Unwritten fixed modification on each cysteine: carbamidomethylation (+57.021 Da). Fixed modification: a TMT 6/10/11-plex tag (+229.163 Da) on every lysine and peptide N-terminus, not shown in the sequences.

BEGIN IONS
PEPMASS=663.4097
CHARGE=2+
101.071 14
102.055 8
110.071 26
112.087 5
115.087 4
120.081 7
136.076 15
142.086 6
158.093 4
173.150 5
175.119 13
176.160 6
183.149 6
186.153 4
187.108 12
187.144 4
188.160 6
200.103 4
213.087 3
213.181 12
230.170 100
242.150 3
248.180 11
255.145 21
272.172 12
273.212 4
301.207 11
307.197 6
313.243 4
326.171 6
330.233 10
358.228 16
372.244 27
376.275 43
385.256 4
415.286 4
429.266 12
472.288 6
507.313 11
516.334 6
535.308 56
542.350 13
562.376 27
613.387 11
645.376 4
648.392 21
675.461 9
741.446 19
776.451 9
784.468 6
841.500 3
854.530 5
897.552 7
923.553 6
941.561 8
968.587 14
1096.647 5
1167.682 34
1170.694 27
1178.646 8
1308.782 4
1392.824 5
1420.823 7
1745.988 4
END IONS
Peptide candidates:
1. QALAQISLPR [99%]
Modified residues: only the fixed ones
Elemental formula: C56[13C]4H105N16[15N]O16
Calculated monoisotopic mass: 1324.8030 Da
Explained intensity: 38%
Bonds covered: 9 of 9
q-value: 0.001
Residues whose order the peaks leave open: none
Peak identities:
mz,ion
175.12,y1+
272.17,y2+
385.26,y3+
472.29,y4+
784.47,y7+
897.55,y8+
968.59,y9+
358.23,b1+
429.27,b2+
542.35,b3+
613.39,b4+
741.45,b5+
854.53,b6+
941.56,b7+
158.09,y1-NH3+
255.15,y2-NH3+
923.55,b7-H2O+
330.23,a1+
101.07,immonium Q
112.09,immonium R-NH3
230.17,tag ion

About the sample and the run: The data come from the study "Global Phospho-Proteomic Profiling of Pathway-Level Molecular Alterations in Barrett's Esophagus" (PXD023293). Derived from Homo sapiens. Sample details: material: esophageal biopsy; multiplexed: Barrett's esophagus, paired adjacent normal and non-Barrett's control biopsies. The proteins were cleaved with trypsin. Acquisition instrument: Q Exactive HF-X. The peak lists were processed by MaxQuant, which moves fragments of known charge to their 1+ m/z.